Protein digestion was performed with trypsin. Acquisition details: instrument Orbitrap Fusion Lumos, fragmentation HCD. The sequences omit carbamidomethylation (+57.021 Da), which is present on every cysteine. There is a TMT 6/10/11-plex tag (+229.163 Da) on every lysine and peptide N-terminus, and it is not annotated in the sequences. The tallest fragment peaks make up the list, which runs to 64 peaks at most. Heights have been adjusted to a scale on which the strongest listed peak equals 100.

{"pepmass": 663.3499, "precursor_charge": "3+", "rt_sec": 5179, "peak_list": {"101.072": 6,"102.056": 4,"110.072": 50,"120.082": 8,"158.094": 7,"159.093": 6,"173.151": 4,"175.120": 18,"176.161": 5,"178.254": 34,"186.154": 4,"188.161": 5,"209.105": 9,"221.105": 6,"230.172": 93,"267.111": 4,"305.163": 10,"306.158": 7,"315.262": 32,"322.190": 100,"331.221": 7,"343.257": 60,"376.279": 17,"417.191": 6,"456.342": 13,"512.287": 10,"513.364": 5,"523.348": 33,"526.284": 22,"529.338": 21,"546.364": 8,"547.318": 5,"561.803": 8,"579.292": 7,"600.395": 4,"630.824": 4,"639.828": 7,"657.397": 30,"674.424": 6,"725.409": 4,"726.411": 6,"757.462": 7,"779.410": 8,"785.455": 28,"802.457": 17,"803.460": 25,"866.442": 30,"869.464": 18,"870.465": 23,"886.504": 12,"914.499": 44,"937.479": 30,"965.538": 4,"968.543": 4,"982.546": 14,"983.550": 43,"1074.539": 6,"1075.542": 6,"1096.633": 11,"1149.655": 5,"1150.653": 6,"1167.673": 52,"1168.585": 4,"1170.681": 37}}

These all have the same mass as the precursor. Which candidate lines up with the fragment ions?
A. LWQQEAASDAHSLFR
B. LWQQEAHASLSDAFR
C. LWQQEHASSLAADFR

C

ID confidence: confident
Annotated peaks: 175.12 (y1) | 322.19 (y2) | 579.29 (y5) | 779.41 (y7) | 866.44 (y8) | 937.48 (y9) | 1074.54 (y10) | 343.26 (b1) | 529.34 (b2) | 657.40 (b3) | 785.46 (b4) | 914.50 (b5) | 526.28 (b6++) | 561.80 (b7++) | 158.09 (y1-NH3) | 305.16 (y2-NH3) | 639.83 (b9-H2O++) | 315.26 (a1) | 757.46 (a4) | 886.50 (a5) | 209.11 (int(HA)) | 267.11 (int(EH)) | 101.07 (imm. Q) | 102.06 (imm. E) | 110.07 (imm. H) | 120.08 (imm. F) | 159.09 (imm. W) | 230.17 (cleaved tag) | 1075.54 (y10 isotope)